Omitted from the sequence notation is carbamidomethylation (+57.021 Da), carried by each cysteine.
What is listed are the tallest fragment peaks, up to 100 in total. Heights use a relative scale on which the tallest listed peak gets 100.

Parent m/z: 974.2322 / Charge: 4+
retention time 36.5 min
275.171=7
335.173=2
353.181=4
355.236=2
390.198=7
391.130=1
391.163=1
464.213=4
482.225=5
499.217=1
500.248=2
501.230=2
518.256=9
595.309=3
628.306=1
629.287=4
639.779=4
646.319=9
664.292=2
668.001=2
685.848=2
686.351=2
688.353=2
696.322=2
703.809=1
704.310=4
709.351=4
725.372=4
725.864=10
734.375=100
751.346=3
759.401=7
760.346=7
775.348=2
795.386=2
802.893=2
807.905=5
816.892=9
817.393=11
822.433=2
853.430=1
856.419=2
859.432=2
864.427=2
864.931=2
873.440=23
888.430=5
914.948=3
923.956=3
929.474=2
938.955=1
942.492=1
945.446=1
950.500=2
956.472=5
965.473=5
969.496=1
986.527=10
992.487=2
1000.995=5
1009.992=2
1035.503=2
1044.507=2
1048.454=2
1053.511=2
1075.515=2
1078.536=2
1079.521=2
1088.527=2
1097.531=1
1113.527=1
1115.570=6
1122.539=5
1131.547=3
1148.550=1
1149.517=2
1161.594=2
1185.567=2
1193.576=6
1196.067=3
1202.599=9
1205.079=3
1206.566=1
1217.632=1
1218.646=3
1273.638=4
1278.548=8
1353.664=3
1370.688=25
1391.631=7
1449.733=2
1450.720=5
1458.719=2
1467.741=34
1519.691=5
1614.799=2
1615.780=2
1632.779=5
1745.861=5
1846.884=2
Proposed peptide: IKTESEEACTEIQLLTTASSSFPPASELNLQQDQK
Posterior probability: 0.99
Other possibilities: none in contention
Modifications: only the fixed ones | Elemental formula: C165H269N43O63S | Calculated mass: 3892.8888 Da | Bonds covered: 26 of 34 | Measured neutral mass: 3892.900 Da
Marked peaks:
275.171: y_2
353.181: internal PPAS
355.236: internal IQL
390.198: y_3
391.130: internal CTE
482.225: internal PPASE
500.248: y_4-H2O
501.230: y_4-NH3
518.256: y_4
595.309: internal PPASEL
628.306: y_5-H2O
629.287: y_5-NH3
639.779: b_11 2+
646.319: y_5
685.848: y_12 2+
686.351: y_12 2+ isotope
688.353: b_6
696.322: b_12 2+
725.372: y_13-H2O 2+
725.864: y_13-NH3 2+
734.375: y_13 2+
751.346: b_13-H2O 2+
759.401: y_6
760.346: b_13 2+
807.905: y_14 2+
816.892: b_14 2+
817.393: b_7
856.419: y_7-NH3
864.427: b_15-H2O 2+
864.931: b_15-NH3 2+
873.440: y_7
888.430: b_8
914.948: b_16-H2O 2+
923.956: b_16 2+
965.473: b_17-H2O 2+
969.496: y_8-NH3
986.527: y_8
1000.995: b_18-H2O 2+
1009.992: b_18 2+
1044.507: b_19-H2O 2+
1048.454: b_9
1053.511: b_19 2+
1088.527: b_20-NH3 2+
1115.570: y_9
1149.517: b_10
1185.567: y_10-NH3
1202.599: y_10
1205.079: b_22-H2O 2+
1273.638: y_11
1278.548: b_11
1353.664: y_12-NH3
1370.688: y_12
1391.631: b_12
1449.733: y_13-H2O
1450.720: y_13-NH3
1467.741: y_13
1519.691: b_13
1614.799: y_14
1632.779: b_14
1745.861: b_15

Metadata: Species: Homo sapiens. Recorded for this sample: strain: HEK293T; material: cells. Digest: trypsin. The fragments were produced by HCD.